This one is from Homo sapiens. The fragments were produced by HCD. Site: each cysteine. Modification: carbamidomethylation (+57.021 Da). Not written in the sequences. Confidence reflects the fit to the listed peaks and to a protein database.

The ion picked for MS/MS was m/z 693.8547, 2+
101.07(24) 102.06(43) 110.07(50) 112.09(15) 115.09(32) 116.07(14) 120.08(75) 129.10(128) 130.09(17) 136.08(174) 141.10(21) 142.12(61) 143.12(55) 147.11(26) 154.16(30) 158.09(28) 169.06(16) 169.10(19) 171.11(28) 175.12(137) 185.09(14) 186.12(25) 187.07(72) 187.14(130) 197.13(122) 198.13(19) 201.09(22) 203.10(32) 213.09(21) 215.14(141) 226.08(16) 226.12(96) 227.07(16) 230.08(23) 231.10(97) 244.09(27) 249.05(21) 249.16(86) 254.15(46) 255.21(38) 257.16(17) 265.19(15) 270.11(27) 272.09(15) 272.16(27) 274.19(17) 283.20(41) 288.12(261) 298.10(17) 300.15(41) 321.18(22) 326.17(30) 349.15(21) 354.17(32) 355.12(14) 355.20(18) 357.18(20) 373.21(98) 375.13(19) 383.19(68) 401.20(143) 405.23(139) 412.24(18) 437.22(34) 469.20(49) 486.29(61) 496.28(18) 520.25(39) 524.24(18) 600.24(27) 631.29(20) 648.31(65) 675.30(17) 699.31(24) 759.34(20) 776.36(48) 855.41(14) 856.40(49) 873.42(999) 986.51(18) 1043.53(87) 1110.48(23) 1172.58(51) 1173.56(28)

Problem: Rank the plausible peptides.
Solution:
  ITEGIPQQDMVR, 0.99

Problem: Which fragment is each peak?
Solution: 101.07 = Q immonium; 102.06 = E immonium; 112.09 = R-NH3 immonium; 143.12 = internal GI-CO; 158.09 = y1-NH3; 169.06 = internal EG-H2O; 171.11 = internal GI; 175.12 = y1; 187.07 = internal EG; 187.14 = a2; 197.13 = b2-H2O; 198.13 = internal PQ-CO; 203.10 = internal TE-CO; 213.09 = internal TE-H2O; 215.14 = b2; 226.12 = internal PQ; 231.10 = internal TE; 244.09 = internal QD; 257.16 = y2-NH3; 270.11 = internal TEG-H2O; 274.19 = y2; 288.12 = internal TEG; 300.15 = internal EGI; 326.17 = b3-H2O; 354.17 = internal PQQ; 373.21 = a4; 375.13 = internal QDM; 383.19 = b4-H2O; 401.20 = b4; 405.23 = y3; 437.22 = y7^2+; 469.20 = internal PQQD; 496.28 = b5-H2O; 520.25 = y4; 631.29 = y5-NH3; 648.31 = y5; 699.31 = internal PQQDMV; 759.34 = y6-NH3; 776.36 = y6; 855.41 = y7-H2O; 856.40 = y7-NH3; 873.42 = y7; 986.51 = y8; 1043.53 = y9; 1172.58 = y10

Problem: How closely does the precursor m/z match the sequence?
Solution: The computed m/z is 693.8559; the error is therefore -1.8 ppm.